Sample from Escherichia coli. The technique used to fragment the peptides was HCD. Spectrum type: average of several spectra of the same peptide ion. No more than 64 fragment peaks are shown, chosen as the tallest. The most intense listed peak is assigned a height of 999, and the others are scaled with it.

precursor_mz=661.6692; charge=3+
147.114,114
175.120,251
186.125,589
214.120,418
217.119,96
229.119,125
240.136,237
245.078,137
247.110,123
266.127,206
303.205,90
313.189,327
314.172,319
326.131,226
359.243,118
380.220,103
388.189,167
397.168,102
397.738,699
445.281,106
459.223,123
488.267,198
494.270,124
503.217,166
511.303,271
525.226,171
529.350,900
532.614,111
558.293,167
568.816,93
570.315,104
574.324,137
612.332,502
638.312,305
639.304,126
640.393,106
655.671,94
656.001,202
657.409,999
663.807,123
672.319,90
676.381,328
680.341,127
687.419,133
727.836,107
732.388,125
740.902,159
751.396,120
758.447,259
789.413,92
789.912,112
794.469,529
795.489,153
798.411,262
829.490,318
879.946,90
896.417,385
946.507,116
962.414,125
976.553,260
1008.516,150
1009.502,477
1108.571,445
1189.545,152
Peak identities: 175.120 y1 +R, 359.243 y3 +IA, 529.350 y5 +GI, 657.409 y6 +Q, 794.469 y7 +H, 397.738 y7++, 511.303 y10++ +GAV, 568.816 y11++ +D, 612.332 y12++ +S, 676.381 y13++ +K, 740.902 y14++ +E, 798.411 y15++ +D, 532.614 y15+++, 570.315 y16+++ +L, 388.189 b3 +Q[-17.0265]YL, 503.217 b4 +D, 962.414 b8, 1189.545 b11 +GAV, 663.807 b12++ +H, 727.836 b13++ +Q, 732.388 y14-NH3++, 789.413 y15-H2O++, 247.110 a2, 655.671 parent-H2O+++, 656.001 parent-NH3+++, 229.119 int. LD, 245.078 int. DE, 266.127 int. HQ, 789.912 y15-H2O++ iso1
Best match: Q[-17.0265]YLDEKSDGAVHQGIIAR 0.99
Mods: cyclisation to pyroglutamate on Q1 | Cleavages seen: 12 of 17 | Order not shown by the fragments: Q1-Y2, G9-V11, G14-I15, I16-A17